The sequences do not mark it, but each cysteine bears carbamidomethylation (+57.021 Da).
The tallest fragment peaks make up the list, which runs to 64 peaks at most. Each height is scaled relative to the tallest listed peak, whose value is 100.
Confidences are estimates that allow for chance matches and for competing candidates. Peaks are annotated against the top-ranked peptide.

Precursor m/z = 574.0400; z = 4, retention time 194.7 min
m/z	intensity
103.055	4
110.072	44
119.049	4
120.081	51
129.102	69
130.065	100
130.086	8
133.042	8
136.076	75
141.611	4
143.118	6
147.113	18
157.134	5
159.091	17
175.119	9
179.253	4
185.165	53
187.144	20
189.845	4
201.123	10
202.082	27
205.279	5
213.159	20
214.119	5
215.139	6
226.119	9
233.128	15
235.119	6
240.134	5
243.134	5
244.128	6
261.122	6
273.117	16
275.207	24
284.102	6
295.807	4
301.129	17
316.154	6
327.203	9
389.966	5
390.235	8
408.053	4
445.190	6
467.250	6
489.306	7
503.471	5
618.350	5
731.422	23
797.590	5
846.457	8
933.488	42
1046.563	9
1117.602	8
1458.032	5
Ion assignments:
147.113 y1
275.207 y2
390.235 y3
489.306 y4
618.350 y5
731.422 y6
846.457 y7
933.488 y8
467.250 y8 2+
1046.563 y9
1117.602 y10
213.159 b2
327.203 b3
129.102 y1-H2O
130.086 y1-NH3
185.165 a2
445.190 int. SDIE
133.042 imm C(cam)
159.091 imm W
ID: LVNWSCTLN[Deamidated]SAISDIEVDKK (confidence 75%); else LVN[Deamidated]WSCTLNSAISDIEVDKK (confidence 20%)
The fragments leave the site open.

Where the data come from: The origin of the sample is Homo sapiens. Conditions of this sample: material: fibroblast cells; treatment: interleukin 1-beta; extract: nuclear protein fraction; method: data-dependent LC-MS/MS, Q Exactive, label-free. The sample was digested using trypsin. Fragment ions were generated by HCD.